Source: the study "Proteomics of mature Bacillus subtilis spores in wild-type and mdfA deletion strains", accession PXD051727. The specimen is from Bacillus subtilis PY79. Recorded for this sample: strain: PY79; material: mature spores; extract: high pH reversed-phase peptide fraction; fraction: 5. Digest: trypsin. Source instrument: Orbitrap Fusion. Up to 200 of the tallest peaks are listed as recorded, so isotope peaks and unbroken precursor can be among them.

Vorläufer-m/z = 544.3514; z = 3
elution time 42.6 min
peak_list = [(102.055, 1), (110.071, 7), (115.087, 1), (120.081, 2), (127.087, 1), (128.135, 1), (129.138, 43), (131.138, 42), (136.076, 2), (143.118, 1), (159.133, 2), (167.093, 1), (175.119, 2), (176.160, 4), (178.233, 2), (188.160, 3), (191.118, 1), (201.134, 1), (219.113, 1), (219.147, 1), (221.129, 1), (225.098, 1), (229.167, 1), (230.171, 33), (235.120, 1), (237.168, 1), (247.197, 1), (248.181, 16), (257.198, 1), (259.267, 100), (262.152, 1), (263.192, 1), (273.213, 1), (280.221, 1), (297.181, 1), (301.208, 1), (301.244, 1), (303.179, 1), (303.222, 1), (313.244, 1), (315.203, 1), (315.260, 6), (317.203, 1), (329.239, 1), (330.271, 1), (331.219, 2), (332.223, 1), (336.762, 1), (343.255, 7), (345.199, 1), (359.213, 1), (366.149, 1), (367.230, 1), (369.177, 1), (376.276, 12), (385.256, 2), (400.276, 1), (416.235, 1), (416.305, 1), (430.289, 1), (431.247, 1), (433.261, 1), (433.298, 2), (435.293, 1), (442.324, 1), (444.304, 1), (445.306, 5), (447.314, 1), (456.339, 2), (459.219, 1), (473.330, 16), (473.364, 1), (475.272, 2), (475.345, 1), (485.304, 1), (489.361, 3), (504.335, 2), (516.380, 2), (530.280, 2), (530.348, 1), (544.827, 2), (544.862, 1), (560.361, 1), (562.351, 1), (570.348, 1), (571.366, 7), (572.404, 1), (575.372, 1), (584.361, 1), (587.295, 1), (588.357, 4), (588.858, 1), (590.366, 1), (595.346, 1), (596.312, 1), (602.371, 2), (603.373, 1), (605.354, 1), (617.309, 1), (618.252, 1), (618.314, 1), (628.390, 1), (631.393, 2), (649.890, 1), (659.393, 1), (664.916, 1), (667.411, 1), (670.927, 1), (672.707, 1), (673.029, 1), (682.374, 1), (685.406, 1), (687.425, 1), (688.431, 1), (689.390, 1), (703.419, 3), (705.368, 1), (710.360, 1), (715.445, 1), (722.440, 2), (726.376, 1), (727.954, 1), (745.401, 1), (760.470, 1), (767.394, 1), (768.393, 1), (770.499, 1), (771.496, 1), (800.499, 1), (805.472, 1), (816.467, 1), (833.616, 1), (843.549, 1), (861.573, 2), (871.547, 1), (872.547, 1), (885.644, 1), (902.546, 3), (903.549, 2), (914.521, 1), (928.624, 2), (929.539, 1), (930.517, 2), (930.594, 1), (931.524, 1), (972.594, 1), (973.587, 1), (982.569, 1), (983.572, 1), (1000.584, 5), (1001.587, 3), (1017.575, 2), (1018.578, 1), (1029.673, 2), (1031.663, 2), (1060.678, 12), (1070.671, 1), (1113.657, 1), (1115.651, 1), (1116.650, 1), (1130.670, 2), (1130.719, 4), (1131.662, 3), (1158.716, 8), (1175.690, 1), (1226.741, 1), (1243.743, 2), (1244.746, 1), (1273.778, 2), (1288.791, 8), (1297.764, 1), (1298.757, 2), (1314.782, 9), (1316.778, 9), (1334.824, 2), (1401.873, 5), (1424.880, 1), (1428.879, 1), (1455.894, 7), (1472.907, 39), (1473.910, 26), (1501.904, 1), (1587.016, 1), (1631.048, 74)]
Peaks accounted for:
102.055,E immonium
128.135,reporter ion
129.138,reporter ion
131.138,reporter ion
230.171,whole tag
237.168,y2^2
315.260,a1
343.255,b1
376.276,y1
456.339,b2
473.330,y2
571.366,b3
584.361,y3-H2O
588.357,y6^2
588.858,y6^2 isotope
602.371,y3
603.373,y3 isotope
628.390,b7^2
685.406,y4-H2O
703.419,y4
928.624,b4
1029.673,b5
1060.678,y5
1130.719,a6
1158.716,b6
1288.791,y7
1631.048,precursor
Top candidate: [+229.1629]-IIN[+0.9840]K[+229.1629]TEPK[+229.1629]
How sure: 99%
Modifications: a TMT 6/10/11-plex tag on the N-terminus, deamidation on N3, a TMT 6/10/11-plex tag on K4 and a TMT 6/10/11-plex tag on K8; Monoisotopic mass: 1630.0274 Da; Precursor mass error: +3.0 ppm; Share of listed intensity explained: 44%; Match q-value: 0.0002; Order taken from the database: none